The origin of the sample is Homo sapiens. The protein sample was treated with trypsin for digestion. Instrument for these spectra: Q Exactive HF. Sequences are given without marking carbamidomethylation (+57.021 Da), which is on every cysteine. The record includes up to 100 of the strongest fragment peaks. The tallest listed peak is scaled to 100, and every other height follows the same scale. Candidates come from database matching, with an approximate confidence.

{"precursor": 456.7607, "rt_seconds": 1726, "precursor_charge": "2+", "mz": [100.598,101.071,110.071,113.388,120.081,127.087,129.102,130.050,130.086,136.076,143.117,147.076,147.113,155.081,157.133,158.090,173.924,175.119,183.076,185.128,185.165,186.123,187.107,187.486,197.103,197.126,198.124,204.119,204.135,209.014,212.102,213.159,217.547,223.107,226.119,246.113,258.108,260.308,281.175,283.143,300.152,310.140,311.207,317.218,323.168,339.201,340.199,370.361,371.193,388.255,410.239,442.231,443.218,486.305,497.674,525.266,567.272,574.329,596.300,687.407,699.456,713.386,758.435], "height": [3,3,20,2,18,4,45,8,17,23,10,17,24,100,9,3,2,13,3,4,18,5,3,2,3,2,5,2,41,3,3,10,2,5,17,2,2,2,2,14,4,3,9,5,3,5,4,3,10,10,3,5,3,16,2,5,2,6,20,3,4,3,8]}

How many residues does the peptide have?
It contains 10 residues.

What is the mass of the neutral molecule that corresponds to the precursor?
From (m/z − 1.00728) × 2 we get 911.507 Da.

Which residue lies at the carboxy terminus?
K, lysine.

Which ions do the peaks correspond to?
| m/z | ion |
|---|---|
| 147.113 | y1 |
| 204.135 | y2 |
| 758.435 | y8 |
| 155.081 | b2 |
| 212.102 | b3 |
| 283.143 | b4 |
| 129.102 | y1-H2O |
| 130.086 | y1-NH3 |
| 186.123 | y2-H2O |
| 187.107 | y2-NH3 |
| 127.087 | a2 |
| 226.119 | internal-PGA |

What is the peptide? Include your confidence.
GPGAGGRRGK - probable

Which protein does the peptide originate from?
MAP6 domain-containing protein 1 (MAP6D1, Q9H9H5), residues 90 to 99.

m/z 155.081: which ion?
The peak at m/z 155.081 comes from b2, that is, the first 2 residues (GP), charge 1+.

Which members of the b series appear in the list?
b2, b3 and b4.

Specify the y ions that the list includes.
y1, y2 and y8.